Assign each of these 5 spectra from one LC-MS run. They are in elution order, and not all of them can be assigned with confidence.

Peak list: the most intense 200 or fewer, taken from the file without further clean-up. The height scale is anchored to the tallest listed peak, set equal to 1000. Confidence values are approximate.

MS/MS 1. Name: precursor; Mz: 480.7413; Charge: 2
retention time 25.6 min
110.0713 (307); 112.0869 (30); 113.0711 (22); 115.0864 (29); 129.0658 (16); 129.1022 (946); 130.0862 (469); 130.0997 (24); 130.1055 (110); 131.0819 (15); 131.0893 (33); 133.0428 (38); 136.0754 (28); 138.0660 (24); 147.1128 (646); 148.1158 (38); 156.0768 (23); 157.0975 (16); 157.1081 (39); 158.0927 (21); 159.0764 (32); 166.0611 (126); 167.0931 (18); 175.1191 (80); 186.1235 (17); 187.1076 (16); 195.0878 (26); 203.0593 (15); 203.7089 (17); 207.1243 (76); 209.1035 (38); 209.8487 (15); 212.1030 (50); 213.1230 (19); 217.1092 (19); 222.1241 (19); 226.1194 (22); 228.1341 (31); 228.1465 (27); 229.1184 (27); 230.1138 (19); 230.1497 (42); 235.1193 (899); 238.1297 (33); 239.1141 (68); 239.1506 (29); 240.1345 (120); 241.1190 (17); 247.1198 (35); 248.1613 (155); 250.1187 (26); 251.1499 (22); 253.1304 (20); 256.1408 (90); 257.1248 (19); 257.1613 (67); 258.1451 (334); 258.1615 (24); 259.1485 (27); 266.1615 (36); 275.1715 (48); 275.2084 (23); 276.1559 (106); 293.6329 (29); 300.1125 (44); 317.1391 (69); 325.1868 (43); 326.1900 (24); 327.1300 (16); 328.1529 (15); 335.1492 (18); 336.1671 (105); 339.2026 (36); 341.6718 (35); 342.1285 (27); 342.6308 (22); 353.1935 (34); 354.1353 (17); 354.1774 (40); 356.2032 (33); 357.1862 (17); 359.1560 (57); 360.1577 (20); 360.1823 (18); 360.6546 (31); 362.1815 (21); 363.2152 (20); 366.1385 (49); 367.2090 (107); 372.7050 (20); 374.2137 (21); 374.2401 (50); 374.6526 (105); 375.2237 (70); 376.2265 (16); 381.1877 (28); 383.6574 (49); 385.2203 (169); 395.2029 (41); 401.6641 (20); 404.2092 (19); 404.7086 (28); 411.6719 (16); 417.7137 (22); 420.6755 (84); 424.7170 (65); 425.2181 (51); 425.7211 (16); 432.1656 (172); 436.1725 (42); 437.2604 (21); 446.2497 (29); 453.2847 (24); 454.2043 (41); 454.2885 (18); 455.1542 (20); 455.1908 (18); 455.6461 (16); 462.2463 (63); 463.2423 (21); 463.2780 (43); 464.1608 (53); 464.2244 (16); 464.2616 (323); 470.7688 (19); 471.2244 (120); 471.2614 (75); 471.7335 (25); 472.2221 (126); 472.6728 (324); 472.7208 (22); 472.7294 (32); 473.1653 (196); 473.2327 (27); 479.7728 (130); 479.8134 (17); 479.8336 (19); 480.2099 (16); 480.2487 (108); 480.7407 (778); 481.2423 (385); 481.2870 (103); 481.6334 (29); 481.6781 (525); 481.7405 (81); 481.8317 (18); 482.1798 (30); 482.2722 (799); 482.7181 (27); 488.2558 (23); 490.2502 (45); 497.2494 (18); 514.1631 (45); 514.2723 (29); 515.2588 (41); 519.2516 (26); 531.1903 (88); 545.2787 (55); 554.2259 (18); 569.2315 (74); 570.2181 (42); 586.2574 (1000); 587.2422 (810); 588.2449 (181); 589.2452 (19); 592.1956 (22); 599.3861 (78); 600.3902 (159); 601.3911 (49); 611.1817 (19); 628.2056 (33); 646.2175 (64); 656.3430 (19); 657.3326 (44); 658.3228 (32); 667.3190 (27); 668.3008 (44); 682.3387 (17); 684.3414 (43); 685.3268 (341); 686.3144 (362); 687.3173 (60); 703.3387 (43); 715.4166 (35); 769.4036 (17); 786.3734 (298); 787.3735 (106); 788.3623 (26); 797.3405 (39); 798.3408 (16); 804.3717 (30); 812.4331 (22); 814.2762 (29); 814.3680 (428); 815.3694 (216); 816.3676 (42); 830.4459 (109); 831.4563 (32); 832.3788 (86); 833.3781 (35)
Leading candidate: RAQDDVQ[+0.9840]K - highly likely
Modifications: deamidation on Q7
Precursor neutral mass: 959.468 Da
Assignments:
mz,ion
147.1128,y1
276.1559,y2
375.2237,y3
490.2502,y4
804.3717,y7
228.1465,b2
356.2032,b3
586.2574,b5
293.6329,b5 2+
685.3268,b6
814.3680,b7
129.1022,y1-H2O
130.0862,y1-NH3
258.1451,y2-H2O
454.2043,b4-NH3
569.2315,b5-NH3
667.3190,b6-H2O
668.3008,b6-NH3
797.3405,b7-NH3
657.3326,a6
786.3734,a7
471.7335,parent-H2O 2+
472.2221,parent-NH3 2+
480.7407,parent 2+
112.0869,imm. R-NH3
130.1055,y1-H2O isotope
148.1158,y1 isotope
259.1485,y2-H2O isotope
376.2265,y3 isotope
472.7208,parent-NH3 2+ isotope
481.2423,parent 2+ isotope
787.3735,a7 isotope
798.3408,b7-NH3 isotope
815.3694,b7 isotope
816.3676,b7 2nd isotope

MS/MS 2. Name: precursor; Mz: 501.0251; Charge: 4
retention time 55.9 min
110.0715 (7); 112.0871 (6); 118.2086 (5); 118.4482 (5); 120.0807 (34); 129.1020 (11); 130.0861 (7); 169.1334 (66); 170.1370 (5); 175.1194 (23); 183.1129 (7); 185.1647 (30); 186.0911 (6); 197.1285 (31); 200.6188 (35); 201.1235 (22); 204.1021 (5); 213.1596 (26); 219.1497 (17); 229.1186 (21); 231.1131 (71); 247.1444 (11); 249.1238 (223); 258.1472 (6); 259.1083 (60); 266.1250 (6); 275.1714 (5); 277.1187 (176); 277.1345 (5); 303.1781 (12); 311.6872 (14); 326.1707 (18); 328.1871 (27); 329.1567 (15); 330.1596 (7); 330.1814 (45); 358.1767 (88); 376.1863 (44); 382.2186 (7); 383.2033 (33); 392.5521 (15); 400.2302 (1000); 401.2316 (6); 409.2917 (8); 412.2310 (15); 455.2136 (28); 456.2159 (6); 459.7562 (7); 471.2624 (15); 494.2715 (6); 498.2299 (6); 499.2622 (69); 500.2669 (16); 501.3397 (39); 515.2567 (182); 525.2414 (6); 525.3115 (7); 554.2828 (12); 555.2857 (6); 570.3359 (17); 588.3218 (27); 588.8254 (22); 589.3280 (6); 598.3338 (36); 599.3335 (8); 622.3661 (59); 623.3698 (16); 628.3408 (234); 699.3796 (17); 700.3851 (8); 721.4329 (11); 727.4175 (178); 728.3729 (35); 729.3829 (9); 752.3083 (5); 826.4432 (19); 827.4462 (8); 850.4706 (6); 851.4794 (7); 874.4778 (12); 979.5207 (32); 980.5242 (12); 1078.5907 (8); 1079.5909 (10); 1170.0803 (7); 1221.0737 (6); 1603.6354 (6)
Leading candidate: RGDLGVEVPVEEVPIHQK - highly likely
Modifications: none
Precursor neutral mass: 2000.071 Da
Assignments:
mz,ion
275.1714,y2
412.2310,y3
525.3115,y4
622.3661,y5
311.6872,y5 2+
721.4329,y6
850.4706,y7
979.5207,y8
1078.5907,y9
588.3218,y10 2+
392.5521,y10 3+
329.1567,b3
499.2622,b5
598.3338,b6
826.4432,b8
129.1020,y1-H2O
130.0861,y1-NH3
258.1472,y2-NH3
570.3359,a6
110.0715,imm. H
112.0871,imm. R-NH3
330.1596,b3 isotope
500.2669,b5 isotope
588.8254,y10 2+ isotope
589.3280,y10 2+ 2nd isotope
599.3335,b6 isotope
623.3698,y5 isotope
827.4462,b8 isotope
980.5242,y8 isotope
1079.5909,y9 isotope

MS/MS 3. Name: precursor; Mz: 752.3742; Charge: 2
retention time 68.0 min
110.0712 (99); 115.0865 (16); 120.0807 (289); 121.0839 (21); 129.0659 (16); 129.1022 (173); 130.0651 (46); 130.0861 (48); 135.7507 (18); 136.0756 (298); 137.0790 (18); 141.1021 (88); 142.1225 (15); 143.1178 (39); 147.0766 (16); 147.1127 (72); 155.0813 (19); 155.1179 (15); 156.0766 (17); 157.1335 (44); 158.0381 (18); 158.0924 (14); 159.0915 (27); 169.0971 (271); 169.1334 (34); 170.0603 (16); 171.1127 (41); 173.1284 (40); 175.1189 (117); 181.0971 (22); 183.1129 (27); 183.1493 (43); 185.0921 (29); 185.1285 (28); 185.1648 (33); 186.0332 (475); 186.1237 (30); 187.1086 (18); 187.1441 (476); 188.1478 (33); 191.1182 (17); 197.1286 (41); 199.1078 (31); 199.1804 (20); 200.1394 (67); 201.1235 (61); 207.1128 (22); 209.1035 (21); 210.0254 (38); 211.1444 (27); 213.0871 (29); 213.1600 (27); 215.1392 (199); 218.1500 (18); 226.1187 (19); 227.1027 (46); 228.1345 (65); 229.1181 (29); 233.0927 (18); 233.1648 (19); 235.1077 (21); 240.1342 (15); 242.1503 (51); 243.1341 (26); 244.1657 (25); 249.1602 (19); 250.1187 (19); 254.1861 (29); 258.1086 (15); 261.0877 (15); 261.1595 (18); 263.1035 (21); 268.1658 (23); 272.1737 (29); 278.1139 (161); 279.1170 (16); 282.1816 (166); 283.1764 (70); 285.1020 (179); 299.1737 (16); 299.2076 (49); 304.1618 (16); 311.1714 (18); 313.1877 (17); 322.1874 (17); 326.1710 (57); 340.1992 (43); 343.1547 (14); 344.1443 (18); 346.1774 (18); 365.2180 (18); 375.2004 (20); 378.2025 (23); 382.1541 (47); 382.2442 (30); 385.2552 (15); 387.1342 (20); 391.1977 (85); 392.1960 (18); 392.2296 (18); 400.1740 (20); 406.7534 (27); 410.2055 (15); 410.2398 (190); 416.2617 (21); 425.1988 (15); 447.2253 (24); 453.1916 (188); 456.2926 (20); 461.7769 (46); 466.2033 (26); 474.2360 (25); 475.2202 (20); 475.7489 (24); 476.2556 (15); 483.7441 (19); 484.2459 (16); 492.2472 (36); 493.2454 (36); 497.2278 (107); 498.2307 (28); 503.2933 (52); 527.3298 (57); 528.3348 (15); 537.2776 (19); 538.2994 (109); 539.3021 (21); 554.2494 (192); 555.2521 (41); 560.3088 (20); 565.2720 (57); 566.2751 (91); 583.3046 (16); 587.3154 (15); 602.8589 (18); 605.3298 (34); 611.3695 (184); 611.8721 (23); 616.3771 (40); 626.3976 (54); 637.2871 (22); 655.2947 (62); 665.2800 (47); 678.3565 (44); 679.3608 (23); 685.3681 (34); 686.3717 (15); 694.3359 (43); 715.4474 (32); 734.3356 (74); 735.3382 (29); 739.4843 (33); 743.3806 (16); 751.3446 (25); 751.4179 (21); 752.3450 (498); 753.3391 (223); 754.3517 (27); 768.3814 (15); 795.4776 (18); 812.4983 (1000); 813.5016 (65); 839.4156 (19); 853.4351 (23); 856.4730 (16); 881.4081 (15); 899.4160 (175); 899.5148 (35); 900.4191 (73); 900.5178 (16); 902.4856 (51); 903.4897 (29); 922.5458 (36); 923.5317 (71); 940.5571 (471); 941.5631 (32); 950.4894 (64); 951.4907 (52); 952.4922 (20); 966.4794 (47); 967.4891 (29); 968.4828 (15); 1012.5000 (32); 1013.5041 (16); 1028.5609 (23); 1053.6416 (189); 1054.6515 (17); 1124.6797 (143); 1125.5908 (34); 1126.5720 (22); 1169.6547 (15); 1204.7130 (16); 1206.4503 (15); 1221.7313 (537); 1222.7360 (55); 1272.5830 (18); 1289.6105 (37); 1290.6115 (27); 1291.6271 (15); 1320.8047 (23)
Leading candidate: FDDPEC[+57.0215]LVAALPR at M+1 - more likely than not
Precursor neutral mass: 1502.734 Da (M+1 peak)
Assignments:
mz,ion
175.1189,y1
272.1737,y2
385.2552,y3
456.2926,y4
527.3298,y5
626.3976,y6
739.4843,y7
899.5148,y8
1028.5609,y9
263.1035,b2
158.0924,y1-NH3
235.1077,a2
120.0807,imm. F
121.0839,imm. F isotope
528.3348,y5 isotope
900.5178,y8 isotope

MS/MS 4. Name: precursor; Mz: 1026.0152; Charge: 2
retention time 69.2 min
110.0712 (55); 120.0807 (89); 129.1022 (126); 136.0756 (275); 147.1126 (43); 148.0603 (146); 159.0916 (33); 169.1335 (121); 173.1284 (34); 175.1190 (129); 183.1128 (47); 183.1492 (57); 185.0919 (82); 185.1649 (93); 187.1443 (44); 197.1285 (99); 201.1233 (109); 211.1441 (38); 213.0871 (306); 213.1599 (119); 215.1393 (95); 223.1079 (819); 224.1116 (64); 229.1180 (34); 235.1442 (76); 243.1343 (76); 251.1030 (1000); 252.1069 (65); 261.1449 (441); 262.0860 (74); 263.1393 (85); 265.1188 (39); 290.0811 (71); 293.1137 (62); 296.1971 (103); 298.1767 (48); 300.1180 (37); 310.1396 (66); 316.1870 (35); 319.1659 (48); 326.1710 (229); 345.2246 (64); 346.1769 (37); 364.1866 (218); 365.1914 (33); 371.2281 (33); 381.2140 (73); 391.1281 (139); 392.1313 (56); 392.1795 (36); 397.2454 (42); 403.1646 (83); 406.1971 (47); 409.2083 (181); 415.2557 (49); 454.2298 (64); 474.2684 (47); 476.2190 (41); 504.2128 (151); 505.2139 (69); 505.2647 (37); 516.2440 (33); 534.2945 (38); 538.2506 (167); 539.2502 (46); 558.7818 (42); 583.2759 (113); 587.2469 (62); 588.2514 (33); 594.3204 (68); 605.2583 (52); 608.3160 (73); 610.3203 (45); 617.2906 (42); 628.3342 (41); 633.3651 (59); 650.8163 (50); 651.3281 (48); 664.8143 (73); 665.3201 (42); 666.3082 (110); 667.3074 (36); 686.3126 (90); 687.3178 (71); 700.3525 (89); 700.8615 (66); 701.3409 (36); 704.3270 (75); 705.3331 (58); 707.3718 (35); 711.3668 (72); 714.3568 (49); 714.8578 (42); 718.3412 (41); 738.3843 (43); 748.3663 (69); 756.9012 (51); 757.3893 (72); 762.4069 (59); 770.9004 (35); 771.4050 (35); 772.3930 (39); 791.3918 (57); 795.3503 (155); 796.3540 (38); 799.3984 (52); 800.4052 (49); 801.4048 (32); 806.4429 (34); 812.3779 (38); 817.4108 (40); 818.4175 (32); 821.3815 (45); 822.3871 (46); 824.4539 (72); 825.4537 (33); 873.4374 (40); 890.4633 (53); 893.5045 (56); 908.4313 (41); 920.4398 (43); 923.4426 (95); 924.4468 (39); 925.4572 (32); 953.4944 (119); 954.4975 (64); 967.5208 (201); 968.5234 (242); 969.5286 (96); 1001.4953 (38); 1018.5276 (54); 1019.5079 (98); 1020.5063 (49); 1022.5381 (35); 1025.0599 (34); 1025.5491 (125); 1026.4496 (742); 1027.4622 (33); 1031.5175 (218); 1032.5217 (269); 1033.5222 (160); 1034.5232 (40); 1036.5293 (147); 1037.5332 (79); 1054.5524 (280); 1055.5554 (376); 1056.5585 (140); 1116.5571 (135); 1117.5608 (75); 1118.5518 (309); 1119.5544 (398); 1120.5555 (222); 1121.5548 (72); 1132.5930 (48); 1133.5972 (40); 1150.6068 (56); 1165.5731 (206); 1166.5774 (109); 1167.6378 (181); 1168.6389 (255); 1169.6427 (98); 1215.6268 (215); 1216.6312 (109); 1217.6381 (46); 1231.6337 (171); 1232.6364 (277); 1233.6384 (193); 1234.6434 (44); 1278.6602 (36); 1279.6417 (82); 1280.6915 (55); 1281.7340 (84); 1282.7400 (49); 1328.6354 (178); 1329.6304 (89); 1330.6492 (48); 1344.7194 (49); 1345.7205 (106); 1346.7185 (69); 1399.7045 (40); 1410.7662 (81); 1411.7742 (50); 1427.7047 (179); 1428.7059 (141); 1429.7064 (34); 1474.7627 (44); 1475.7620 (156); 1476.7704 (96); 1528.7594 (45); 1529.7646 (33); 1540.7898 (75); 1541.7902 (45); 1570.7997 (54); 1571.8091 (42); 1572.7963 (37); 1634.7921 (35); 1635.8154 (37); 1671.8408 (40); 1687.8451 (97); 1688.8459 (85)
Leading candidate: SYLPDPVEQEKLEYVLE - almost certain
Modifications: none
Precursor neutral mass: 2050.016 Da
Assignments:
mz,ion
148.0603,y1
261.1449,y2
893.5045,y7
1022.5381,y8
1150.6068,y9
1279.6417,y10
1475.7620,y12
738.3843,y12 2+
1687.8451,y14
251.1030,b2
364.1866,b3
772.3930,b7
1399.7045,b12
700.3525,b12 2+
1528.7594,b13
243.1343,y2-H2O
505.2647,y4-H2O
1132.5930,y9-H2O
346.1769,b3-H2O
223.1079,a2
310.1396,PDP internal
326.1710,LPD internal
371.2281,EKL internal
392.1795,EYV internal
406.1971,LEY internal
409.2083,PDPV internal
454.2298,PVEQ internal
534.2945,KLEY internal
538.2506,PDPVE internal
583.2759,PVEQE internal
666.3082,PDPVEQ internal
711.3668,PVEQEK internal
136.0756,imm. Y
224.1116,a2 isotope
252.1069,b2 isotope
365.1914,b3 isotope
539.2502,PDPVE internal isotope
667.3074,PDPVEQ internal isotope
1133.5972,y9-H2O isotope
1476.7704,y12 isotope
1529.7646,b13 isotope
1688.8459,y14 isotope

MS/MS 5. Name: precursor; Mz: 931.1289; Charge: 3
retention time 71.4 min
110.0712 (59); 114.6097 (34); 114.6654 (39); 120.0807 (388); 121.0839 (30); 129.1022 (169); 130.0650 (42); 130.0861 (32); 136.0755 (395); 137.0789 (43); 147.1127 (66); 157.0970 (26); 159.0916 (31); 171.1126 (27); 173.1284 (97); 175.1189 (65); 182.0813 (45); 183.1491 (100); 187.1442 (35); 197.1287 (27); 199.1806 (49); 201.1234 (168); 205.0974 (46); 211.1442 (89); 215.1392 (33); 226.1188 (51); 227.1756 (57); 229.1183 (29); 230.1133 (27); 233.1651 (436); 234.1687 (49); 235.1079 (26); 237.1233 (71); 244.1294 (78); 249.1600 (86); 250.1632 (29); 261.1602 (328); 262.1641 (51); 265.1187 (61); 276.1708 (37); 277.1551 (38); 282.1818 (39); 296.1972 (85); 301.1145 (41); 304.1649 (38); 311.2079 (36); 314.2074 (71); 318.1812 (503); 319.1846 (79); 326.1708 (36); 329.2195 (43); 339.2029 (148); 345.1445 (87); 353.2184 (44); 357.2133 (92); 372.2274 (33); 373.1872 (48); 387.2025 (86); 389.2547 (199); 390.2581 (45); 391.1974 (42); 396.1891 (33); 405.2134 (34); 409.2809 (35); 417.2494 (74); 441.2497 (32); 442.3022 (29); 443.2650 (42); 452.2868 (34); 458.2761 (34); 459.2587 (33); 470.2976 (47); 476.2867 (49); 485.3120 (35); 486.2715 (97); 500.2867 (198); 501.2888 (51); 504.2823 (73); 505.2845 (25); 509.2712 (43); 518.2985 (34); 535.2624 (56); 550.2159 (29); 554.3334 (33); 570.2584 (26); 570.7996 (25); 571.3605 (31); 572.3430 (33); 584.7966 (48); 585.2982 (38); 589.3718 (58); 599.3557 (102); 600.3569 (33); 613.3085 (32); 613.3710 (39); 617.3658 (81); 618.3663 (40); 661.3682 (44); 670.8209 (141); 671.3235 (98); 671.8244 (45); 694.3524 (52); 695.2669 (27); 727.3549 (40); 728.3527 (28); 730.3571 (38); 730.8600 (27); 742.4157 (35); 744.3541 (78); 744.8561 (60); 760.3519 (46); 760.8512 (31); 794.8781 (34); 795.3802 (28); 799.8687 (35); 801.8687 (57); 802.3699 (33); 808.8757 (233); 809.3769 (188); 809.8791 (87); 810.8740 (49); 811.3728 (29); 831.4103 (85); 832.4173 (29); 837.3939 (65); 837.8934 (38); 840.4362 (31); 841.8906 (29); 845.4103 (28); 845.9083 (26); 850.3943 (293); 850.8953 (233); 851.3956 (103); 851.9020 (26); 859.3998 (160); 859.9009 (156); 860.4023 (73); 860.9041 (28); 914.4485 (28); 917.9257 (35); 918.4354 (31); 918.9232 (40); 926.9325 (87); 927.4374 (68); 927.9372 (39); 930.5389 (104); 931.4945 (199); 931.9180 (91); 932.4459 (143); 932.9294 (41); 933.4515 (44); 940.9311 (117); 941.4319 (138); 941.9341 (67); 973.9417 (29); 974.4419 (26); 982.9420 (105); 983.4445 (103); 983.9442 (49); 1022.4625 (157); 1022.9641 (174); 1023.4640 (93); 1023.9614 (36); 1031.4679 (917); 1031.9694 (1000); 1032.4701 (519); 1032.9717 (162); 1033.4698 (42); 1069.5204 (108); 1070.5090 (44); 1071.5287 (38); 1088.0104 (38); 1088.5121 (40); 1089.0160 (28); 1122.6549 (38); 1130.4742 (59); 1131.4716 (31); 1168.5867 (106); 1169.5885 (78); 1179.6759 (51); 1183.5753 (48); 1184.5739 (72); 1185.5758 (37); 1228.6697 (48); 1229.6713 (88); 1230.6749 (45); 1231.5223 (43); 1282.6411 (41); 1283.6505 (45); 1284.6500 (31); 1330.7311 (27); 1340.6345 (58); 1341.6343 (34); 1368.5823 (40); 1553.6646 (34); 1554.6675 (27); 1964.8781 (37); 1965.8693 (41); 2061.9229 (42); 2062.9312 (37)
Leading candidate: LFGVSIIPPGGSIGQHTHVGDFETYY - highly likely
Modifications: none
Precursor neutral mass: 2790.365 Da
Assignments:
mz,ion
182.0813,y1
345.1445,y2
1130.4742,y9
1231.5223,y10
1368.5823,y11
1553.6646,y13
1964.8781,y18
982.9420,y18 2+
2061.9229,y19
1031.4679,y19 2+
1088.0104,y20 2+
261.1602,b2
318.1812,b3
417.2494,b4
504.2823,b5
617.3658,b6
973.9417,y18-H2O 2+
1022.4625,y19-H2O 2+
486.2715,b5-H2O
599.3557,b6-H2O
233.1651,a2
389.2547,a4
476.2867,a5
589.3718,a6
129.1022,GV-CO internal
157.0970,GV internal
171.1126,IG internal
173.1284,SI-CO internal
183.1491,IP-CO internal
199.1806,II-CO internal
201.1234,SI internal
205.0974,FG internal
211.1442,IP internal
226.1188,GVS-H2O internal
227.1756,II internal
237.1233,TY-CO internal
244.1294,GVS internal
265.1187,TY internal
296.1972,SII-H2O internal
304.1649,FGV internal
314.2074,SII internal
357.2133,GVSI internal
391.1974,FGVS internal
396.1891,PPGGS internal
509.2712,PPGGSI internal
110.0712,imm. H
120.0807,imm. F
136.0755,imm. Y
121.0839,imm. F isotope
137.0789,imm. Y isotope
234.1687,a2 isotope
262.1641,b2 isotope
319.1846,b3 isotope
390.2581,a4 isotope
505.2845,b5 isotope
600.3569,b6-H2O isotope
618.3663,b6 isotope
974.4419,y18-H2O 2+ isotope
983.4445,y18 2+ isotope
983.9442,y18 2+ 2nd isotope
1022.9641,y19-H2O 2+ isotope
1023.4640,y19-H2O 2+ 2nd isotope
1023.9614,y19-H2O 2+ 3rd isotope
1031.9694,y19 2+ isotope
1032.4701,y19 2+ 2nd isotope
1032.9717,y19 2+ 3rd isotope
1088.5121,y20 2+ isotope
1089.0160,y20 2+ 2nd isotope
1131.4716,y9 isotope
1554.6675,y13 isotope
1965.8693,y18 isotope
2062.9312,y19 isotope

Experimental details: Digestion protease: trypsin. Acquisition details: instrument Orbitrap Exploris 480, fragmentation HCD.